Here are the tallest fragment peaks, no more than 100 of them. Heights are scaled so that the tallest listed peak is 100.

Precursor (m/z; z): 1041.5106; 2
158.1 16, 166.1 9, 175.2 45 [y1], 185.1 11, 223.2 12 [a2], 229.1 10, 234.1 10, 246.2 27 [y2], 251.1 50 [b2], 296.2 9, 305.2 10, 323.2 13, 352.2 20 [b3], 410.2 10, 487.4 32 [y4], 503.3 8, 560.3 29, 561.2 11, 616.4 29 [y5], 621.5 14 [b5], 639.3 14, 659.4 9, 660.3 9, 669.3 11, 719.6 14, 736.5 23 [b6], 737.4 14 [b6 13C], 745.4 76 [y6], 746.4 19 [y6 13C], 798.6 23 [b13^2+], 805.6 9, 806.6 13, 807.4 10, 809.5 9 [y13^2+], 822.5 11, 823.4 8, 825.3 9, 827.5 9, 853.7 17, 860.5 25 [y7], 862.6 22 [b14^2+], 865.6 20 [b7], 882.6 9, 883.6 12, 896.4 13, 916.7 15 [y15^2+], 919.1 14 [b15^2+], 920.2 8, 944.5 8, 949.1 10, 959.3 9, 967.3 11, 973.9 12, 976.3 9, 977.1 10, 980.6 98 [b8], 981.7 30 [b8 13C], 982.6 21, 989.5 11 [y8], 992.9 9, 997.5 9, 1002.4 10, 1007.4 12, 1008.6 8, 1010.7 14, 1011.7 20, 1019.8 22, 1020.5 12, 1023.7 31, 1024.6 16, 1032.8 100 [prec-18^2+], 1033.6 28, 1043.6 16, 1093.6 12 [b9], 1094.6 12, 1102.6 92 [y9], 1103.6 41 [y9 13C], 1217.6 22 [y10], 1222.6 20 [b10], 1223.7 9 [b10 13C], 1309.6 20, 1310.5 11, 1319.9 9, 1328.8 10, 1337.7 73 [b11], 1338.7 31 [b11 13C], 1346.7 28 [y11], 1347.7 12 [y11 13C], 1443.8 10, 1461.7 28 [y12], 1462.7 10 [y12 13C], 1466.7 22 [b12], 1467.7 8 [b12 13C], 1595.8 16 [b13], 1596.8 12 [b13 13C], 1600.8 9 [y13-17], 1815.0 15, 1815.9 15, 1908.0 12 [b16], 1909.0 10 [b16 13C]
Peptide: LHTLRDEDLEDEEQLAR
Certainty: 0.99
Mods: none
Calculated mass: 2081.0025 Da
Matched intensity: 62%
Bonds covered: 15 of 16
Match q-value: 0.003
Source protein: RanBP2-type domain-containing protein (Tb10.70.1120, Q38B22)
Residues: 27-43
Organism: Trypanosoma brucei
Measured neutral mass: 2081.007 Da
Order not fixed by the main ion series: L1-H2

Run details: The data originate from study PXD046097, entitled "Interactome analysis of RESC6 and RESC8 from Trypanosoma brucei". The origin of the sample is Trypanosoma brucei. Digested with trypsin. Instrument used: Orbitrap Fusion Lumos. Fragmentation used: HCD. MS2 resolution: low (0.5 m/z tolerance).